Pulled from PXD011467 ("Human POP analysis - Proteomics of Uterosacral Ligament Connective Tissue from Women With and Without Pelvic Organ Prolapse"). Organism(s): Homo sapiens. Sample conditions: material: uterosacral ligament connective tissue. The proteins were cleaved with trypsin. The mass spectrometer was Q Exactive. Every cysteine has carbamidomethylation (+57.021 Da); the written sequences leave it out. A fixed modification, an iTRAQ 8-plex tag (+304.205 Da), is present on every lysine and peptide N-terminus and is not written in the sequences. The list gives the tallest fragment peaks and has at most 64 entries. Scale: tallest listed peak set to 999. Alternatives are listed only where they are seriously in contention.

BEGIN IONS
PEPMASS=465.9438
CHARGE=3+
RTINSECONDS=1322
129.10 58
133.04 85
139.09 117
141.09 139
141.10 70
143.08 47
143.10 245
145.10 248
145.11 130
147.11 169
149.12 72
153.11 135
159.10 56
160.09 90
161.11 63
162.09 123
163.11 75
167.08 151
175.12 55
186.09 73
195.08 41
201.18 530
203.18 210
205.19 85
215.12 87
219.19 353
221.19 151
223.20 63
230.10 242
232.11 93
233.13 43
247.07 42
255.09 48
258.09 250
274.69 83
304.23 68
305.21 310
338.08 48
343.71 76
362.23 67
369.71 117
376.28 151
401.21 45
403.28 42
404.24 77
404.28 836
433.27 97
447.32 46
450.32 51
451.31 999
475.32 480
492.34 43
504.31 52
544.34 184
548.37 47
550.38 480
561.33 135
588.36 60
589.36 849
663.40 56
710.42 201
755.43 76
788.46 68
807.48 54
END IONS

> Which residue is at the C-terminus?
Lysine, written K.

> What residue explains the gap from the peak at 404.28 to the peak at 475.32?
Observed difference: 71.04. Matching residue: alanine (A). Residue mass: 71.04.

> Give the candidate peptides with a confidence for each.
#1 VANPCVK: 99%

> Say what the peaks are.
133.04,Imm-C(cam)
186.09,internal AN
230.10,internal PC-28
258.09,internal PC
305.21,intact tag
376.28,a1
404.24,y4^2
404.28,b1
447.32,a2
451.31,y1
475.32,b2
550.38,y2
589.36,b3
710.42,y3

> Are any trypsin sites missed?
Missed sites: 0.

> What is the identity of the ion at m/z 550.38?
For m/z 550.38, the assignment is y2: the last 2 residues (VK), charge 1+.

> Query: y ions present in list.
y1, y2, y3 and y4.